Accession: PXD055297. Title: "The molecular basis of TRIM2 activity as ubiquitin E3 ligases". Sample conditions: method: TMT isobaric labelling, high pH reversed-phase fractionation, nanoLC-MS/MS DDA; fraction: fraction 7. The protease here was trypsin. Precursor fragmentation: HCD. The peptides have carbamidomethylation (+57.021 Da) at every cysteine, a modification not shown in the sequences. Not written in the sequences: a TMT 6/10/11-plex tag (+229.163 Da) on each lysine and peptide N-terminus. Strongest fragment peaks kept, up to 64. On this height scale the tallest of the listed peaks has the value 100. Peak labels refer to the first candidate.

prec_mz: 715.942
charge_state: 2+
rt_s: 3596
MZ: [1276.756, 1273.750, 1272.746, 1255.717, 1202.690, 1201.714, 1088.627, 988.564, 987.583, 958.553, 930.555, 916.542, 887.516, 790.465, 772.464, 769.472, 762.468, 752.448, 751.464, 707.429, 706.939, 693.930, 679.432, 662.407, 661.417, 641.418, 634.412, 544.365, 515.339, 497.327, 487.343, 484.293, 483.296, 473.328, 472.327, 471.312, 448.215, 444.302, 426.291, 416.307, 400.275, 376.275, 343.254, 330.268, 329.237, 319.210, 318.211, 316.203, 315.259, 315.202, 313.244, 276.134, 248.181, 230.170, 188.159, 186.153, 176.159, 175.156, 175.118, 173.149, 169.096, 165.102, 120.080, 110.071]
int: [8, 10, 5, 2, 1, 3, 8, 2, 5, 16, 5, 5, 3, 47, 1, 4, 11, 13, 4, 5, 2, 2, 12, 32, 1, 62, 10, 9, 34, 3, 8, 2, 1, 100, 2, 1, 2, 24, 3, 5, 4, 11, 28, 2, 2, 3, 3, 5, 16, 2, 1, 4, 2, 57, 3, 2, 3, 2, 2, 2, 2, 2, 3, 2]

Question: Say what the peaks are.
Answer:
* 376.275 = y1 +K
* 473.328 = y2 +P
* 544.365 = y3 +A
* 641.418 = y4 +P
* 769.472 = y5 +Q
* 916.542 = y6 +F
* 987.583 = y7 +A
* 1088.627 = y8 +T
* 343.254 = b1 +L
* 444.302 = b2 +T
* 515.339 = b3 +A
* 662.407 = b4 +F
* 790.465 = b5 +Q
* 887.516 = b6 +P
* 958.553 = b7 +A
* 752.448 = y5-NH3
* 426.291 = b2-H2O
* 497.327 = b3-H2O
* 315.259 = a1
* 416.307 = a2
* 487.343 = a3
* 634.412 = a4
* 762.468 = a5
* 930.555 = a7
* 706.939 = p-H2O^2
* 707.429 = p-NH3^2
* 169.096 = int. PA
* 276.134 = int. FQ
* 448.215 = int. TAFQ
* 120.080 = immonium F
* 230.170 = cleaved tag

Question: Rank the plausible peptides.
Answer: LTAFQPAPK (almost certain)

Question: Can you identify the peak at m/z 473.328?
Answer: You are looking at y2 at m/z 473.328, which corresponds to the last 2 residues (PK), charge 1+.

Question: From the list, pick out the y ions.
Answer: y1, y2, y3, y4, y5, y6, y7 and y8.

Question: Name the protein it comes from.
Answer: Pyrroline-5-carboxylate reductase 1, mitochondrial (Pycr1, Q922W5, Mus musculus), residues 108 to 116.